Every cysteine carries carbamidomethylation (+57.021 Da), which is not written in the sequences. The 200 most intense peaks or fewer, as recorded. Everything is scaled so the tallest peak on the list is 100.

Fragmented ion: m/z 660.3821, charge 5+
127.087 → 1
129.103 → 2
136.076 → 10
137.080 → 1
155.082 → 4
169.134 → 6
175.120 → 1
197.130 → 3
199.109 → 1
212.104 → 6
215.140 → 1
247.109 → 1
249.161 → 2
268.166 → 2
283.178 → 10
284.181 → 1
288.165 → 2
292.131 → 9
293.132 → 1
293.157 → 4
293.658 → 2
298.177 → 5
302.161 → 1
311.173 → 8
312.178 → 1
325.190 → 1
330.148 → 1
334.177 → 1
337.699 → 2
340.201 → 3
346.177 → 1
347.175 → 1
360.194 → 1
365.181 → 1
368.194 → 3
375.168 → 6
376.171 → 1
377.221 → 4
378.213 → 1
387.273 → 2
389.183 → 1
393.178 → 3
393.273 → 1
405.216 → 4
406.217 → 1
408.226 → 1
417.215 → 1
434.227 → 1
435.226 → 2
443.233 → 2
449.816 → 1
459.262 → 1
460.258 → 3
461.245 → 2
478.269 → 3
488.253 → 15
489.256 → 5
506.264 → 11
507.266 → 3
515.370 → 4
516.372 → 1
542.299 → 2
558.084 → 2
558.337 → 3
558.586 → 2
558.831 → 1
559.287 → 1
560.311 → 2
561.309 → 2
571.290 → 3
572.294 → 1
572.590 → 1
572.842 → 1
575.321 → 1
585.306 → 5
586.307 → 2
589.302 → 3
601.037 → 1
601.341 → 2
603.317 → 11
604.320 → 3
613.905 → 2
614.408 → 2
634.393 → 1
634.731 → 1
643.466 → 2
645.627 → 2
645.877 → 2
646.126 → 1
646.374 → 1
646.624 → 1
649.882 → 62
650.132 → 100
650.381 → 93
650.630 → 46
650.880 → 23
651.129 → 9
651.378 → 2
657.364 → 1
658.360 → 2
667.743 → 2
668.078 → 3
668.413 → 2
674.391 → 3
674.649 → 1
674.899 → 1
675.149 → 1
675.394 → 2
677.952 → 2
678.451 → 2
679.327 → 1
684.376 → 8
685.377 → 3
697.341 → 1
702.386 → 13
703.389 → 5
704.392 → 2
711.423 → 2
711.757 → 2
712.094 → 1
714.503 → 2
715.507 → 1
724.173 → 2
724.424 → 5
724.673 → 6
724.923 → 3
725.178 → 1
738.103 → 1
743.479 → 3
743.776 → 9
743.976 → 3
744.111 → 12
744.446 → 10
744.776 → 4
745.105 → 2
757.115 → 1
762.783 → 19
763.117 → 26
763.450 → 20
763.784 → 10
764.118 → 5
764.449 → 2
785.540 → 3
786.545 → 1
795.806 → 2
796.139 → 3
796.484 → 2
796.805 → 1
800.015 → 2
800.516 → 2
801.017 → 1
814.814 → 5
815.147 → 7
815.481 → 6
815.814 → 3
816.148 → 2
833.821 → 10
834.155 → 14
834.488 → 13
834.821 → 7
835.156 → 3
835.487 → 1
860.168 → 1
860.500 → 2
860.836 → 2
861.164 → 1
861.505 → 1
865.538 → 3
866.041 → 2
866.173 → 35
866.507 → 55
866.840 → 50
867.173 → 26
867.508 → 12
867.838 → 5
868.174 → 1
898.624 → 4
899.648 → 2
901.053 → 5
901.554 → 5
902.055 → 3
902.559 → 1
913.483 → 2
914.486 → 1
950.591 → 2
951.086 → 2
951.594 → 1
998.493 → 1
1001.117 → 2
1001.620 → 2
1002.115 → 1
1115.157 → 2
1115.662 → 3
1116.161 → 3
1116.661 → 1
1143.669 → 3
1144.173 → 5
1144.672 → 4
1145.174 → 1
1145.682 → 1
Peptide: AGYITPVPGGVGPMTVAMLMKNTIIAAKKVLR
How sure: secure, 99%
Other possibilities: n/a
Modified residues: none | Calculated mass: 3296.8539 Da | Precursor error: +6.1 ppm | Matched intensity: 54% | Taxon: Homo sapiens
Assigned peaks: 866.507 y25(3+) isotope, 866.840 y25(3+) 2nd isotope, 866.173 y25(3+), 867.173 y25(3+) 3rd isotope, 763.117 y21(3+) isotope, 763.450 y21(3+) 2nd isotope, 762.783 y21(3+), 488.253 b5-H2O, 834.155 y24(3+) isotope, 702.386 b7, 834.488 y24(3+) 2nd isotope, 744.111 y20(3+) isotope, 603.317 b6, 506.264 b5, 136.076 immonium Y, 744.446 y20(3+) 2nd isotope, 763.784 y21(3+) 3rd isotope, 833.821 y24(3+), 743.776 y20(3+), 292.131 b3, 684.376 b7-H2O, 311.173 int. VPGG, 815.147 y23(3+) isotope, 834.821 y24(3+) 3rd isotope, 815.481 y23(3+) 2nd isotope, 212.104 int. PGG, 703.389 b7 isotope, 814.814 y23(3+), 585.306 b6-H2O, 901.053 y16(2+), 901.554 y16(2+) isotope, 489.256 b5-H2O isotope, 298.177 int. TPV, 1144.173 y21(2+) isotope, 744.776 y20(3+) 3rd isotope, 377.221 a4, 515.370 y4, 405.216 b4, 1144.672 y21(2+) 2nd isotope, 898.624 y8, 368.194 int. PGGVG, 743.479 y13(2+), 604.320 b6 isotope, 815.814 y23(3+) 3rd isotope, 785.540 y7, 685.377 b7-H2O isotope, 1143.669 y21(2+), 865.538 y15(2+), 507.266 b5 isotope, 668.078 y18(3+) isotope, 796.139 y22(3+) isotope, 902.055 y16(2+) 2nd isotope, 1115.662 y20(2+) isotope, 674.391 a7, 1116.161 y20(2+) 2nd isotope, 743.976 y13(2+) isotope, 478.269 a5, 795.806 y22(3+), 800.015 y14(2+), 613.905 y11(2+), 913.483 b10, 667.743 y18(3+), 1115.157 y20(2+), 800.516 y14(2+) isotope, 714.503 y6, 866.041 y15(2+) isotope, 614.408 y11(2+) isotope, 677.952 y12(2+), 668.413 y18(3+) 2nd isotope, 1001.620 y18(2+) isotope, 435.226 int. GYIT, 711.757 y19(3+) isotope, 643.466 y5, 951.086 y17(2+) isotope, 586.307 b6-H2O isotope, 387.273 y3, 678.451 y12(2+) isotope, 1001.117 y18(2+), 711.423 y19(3+), 704.392 b7 2nd isotope, 950.591 y17(2+), 330.148 int. PMT, 1145.174 y21(2+) 3rd isotope, 1116.661 y20(2+) 3rd isotope, 712.094 y19(3+) 2nd isotope, 801.017 y14(2+) 2nd isotope, 449.816 y8(2+), 914.486 b10 isotope, 786.545 y7 isotope, 334.177 int. GYI, 1002.115 y18(2+) 2nd isotope, 575.321 a6, 376.171 int. MLM, 601.037 y16(3+), 951.594 y17(2+) 2nd isotope, 175.120 y1, 902.559 y16(2+) 3rd isotope, 715.507 y6 isotope, 393.273 y7(2+), 406.217 b4 isotope, 516.372 y4 isotope, 312.178 int. VPGG isotope, 408.226 int. PVPGG, 137.080 immonium Y isotope, 293.132 b3 isotope

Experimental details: Sampled organism(s): Homo sapiens. The enzyme used for digestion was trypsin. Ion dissociation was performed by HCD.